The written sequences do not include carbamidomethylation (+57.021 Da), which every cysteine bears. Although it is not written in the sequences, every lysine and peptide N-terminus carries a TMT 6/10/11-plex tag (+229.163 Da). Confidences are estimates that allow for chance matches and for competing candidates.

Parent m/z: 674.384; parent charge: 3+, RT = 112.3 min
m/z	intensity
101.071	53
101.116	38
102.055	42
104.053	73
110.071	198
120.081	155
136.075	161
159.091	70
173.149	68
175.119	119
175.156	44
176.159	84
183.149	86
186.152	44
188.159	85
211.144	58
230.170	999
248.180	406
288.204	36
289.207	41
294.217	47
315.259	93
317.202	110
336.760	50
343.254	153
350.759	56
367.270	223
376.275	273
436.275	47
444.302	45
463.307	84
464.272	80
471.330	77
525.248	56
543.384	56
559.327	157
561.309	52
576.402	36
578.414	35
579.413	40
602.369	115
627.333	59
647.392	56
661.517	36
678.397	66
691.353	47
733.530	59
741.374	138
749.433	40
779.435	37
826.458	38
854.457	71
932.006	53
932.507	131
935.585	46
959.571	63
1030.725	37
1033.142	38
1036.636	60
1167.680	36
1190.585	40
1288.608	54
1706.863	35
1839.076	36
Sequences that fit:
1) SFYNLMTSDKK, 0.99
Formula: C83[13C]12H152N17[15N]3O25S
Calculated monoisotopic mass: 2020.1272 Da
Intensity explained: 46%
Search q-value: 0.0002
Source protein: Inositol 1,4,5-trisphosphate-gated calcium channel ITPR3 (Itpr3, P70227)
Location: 1771-1781
Peak labels:
* 376.28 = y1
* 733.53 = y2
* 367.27 = y2++
* 935.59 = y4
* 1036.64 = y5
* 1167.68 = y6
* 779.44 = y9++
* 317.20 = b1
* 464.27 = b2
* 627.33 = b3
* 741.37 = b4
* 854.46 = b5
* 1288.61 = b9
* 289.21 = a1
* 436.28 = a2
* 826.46 = a5
* 104.05 = imm(M)
* 120.08 = imm(F)
* 136.08 = imm(Y)
* 230.17 = tag ion

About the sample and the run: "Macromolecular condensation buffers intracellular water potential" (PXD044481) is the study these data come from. The sample comes from Mus musculus. The sample: material: primary lung fibroblasts; tmt channels: control, hypoosmotic, hyperosmotic, low temperature, high temperature (duplicates) mixed in one run. Proteins were proteolysed with trypsin. Instrument: Q Exactive, HCD.